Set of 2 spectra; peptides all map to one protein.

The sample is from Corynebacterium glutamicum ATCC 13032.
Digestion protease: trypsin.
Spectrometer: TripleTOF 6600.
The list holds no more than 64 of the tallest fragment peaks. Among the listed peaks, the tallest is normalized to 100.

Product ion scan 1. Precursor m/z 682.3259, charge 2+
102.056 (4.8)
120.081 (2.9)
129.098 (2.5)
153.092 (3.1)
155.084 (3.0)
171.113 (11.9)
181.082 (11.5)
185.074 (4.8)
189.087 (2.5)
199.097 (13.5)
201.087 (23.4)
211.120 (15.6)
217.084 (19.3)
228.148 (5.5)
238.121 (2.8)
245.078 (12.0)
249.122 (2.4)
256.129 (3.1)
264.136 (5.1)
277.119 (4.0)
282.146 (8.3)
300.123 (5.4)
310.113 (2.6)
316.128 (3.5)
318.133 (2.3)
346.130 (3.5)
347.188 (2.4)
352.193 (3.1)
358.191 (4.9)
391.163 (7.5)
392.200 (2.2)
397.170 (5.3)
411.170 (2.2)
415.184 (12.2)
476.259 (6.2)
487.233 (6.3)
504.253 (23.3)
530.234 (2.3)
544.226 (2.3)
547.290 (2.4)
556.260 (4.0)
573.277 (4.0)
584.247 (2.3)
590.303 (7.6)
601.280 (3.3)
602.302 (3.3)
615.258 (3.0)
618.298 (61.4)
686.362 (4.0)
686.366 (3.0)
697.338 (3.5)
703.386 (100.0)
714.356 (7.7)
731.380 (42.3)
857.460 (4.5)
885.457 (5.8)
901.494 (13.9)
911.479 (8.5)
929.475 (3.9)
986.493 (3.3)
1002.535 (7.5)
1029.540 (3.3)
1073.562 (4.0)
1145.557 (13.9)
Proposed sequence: ARFENLPTTDEA
Confidence in the match: 99%
Assignments: 228.148 b2; 504.253 b4; 618.298 b5; 731.380 b6; 929.475 b8; 1145.557 b10; 573.277 b10^2; 201.087 y2-H2O; 615.258 y6-H2O; 211.120 b2-NH3; 358.191 b3-NH3; 487.233 b4-NH3; 601.280 b5-NH3; 714.356 b6-NH3; 911.479 b8-H2O; 476.259 a4; 590.303 a5; 703.386 a6; 391.163 FEN internal; 415.184 PTTD internal; 544.226 PTTDE internal; 102.056 E immonium; 120.081 F immonium

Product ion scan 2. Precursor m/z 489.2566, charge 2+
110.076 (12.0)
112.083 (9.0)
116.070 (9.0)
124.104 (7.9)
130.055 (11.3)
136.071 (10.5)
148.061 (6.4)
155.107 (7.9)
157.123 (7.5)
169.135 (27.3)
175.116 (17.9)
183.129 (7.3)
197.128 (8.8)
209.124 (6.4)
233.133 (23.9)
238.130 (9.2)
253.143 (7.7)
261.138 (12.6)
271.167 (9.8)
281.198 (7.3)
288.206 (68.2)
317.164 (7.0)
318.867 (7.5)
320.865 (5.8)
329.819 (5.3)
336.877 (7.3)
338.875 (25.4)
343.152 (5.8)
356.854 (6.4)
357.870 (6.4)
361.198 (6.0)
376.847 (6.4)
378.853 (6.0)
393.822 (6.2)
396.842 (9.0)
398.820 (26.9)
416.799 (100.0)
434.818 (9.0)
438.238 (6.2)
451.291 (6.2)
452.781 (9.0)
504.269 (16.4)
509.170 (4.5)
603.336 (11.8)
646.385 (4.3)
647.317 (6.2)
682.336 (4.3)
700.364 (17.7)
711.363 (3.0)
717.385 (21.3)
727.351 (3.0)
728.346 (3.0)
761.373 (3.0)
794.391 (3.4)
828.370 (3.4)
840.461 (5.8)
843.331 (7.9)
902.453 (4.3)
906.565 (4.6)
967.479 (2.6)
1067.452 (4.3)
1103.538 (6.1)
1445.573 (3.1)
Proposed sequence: M(+15.99)LNVTDLR
Confidence in the match: 99%
Assignments: 175.116 y1; 504.269 y4; 603.336 y5; 717.385 y6; 700.364 y6-NH3; 233.133 a2

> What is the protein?
Histidinol dehydrogenase (hisD, Q8NNT5).

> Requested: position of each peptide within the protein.
MLNVTDLR (1-8), ARFENLPTTDEA (431-442).

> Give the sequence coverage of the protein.
Coverage: 20 of 442 residues, 5%.